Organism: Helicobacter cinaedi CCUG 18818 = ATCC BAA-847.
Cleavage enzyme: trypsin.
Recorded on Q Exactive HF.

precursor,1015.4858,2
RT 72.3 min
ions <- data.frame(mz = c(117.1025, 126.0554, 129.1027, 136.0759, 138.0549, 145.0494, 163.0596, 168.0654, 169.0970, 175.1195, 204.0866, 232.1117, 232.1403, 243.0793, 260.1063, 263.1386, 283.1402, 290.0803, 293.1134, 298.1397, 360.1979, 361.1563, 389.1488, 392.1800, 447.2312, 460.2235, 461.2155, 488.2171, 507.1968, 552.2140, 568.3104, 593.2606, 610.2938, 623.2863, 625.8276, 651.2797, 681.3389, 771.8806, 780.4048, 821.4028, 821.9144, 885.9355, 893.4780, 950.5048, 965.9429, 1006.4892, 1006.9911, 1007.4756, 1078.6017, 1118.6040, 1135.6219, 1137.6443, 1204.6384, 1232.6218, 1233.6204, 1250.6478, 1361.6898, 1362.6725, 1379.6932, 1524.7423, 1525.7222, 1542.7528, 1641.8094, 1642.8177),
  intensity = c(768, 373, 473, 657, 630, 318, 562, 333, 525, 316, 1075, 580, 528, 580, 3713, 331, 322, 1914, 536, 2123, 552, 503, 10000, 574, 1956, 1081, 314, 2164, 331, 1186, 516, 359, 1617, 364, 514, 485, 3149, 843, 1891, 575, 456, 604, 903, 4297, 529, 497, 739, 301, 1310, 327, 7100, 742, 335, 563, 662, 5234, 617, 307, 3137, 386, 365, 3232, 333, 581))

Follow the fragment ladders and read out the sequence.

At charge 2+, a precursor m/z of 1015.4858 gives a neutral mass of 2028.957 Da.

The y ladder begins at 19.018 (water plus a proton) and is read from the C-terminus:
y1 175.1195: +156.1017 = R
y2 232.1403: +57.0208 = G
y3 360.1979: +128.0576 = Q
y4 447.2312: +87.0333 = S
y5 610.2938: +163.0626 = Y
y7 780.4048: +170.1110 = a gap that could be A + V, or G + L/I
y8 893.4780: +113.0732 = L/I
y9 950.5048: +57.0268 = G
y10 1078.6017: +128.0969 = K
y11 1135.6219: +57.0202 = G
y12 1250.6478: +115.0259 = possibly D
y13 1379.6932: +129.0454 = E
y14 1542.7528: +163.0596 = Y
y15 1641.8094: +99.0566 = V
The gap from the last y ion to the whole peptide (MH+) is 388.15, which corresponds to a gap that this step does not resolve

b series, read from the N-terminus, starting from a proton (1.007):
b2 260.1063: +259.0990 = a gap that could be C(+57.02) + V, or M + Q
b3 389.1488: +129.0425 = E
b4 488.2171: +99.0683 = V
b5 651.2797: +163.0626 = Y

Sequence with mass gaps: [259.0990]EVYE[115.0259]GKGL[170.1110]YSQGR. L is written for L/I.

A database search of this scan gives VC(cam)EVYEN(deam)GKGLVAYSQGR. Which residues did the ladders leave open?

259.0990 = VC(cam) (calculated 259.099)
115.0259 = N(deam) (calculated 115.027)
170.1110 = VA (calculated 170.106)
The peptide's calculated mass is 2028.957 Da.

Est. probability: 0.99
Interpreted peaks:
175.12	y1
232.14	y2
360.20	y3
447.23	y4
610.29	y5
780.40	y7
893.48	y8
950.50	y9
1078.60	y10
1135.62	y11
568.31	y11++
1250.65	y12
625.83	y12++
1379.69	y13
1542.75	y14
771.88	y14++
1641.81	y15
885.94	y16++
965.94	y17++
260.11	b2
389.15	b3
488.22	b4
651.28	b5
1118.60	y11-NH3
1233.62	y12-NH3
1361.69	y13-H2O
1362.67	y13-NH3
1524.74	y14-H2O
1525.72	y14-NH3
232.11	a2
361.16	a3
460.22	a4
623.29	a5
1006.49	parent-H2O++
263.14	int. VY
290.08	int. C(cam)E
293.11	int. YE
392.18	int. EVY
552.21	int. C(cam)EVY
136.08	Imm-Y
1006.99	parent-H2O++ M+1
1642.82	y15 M+1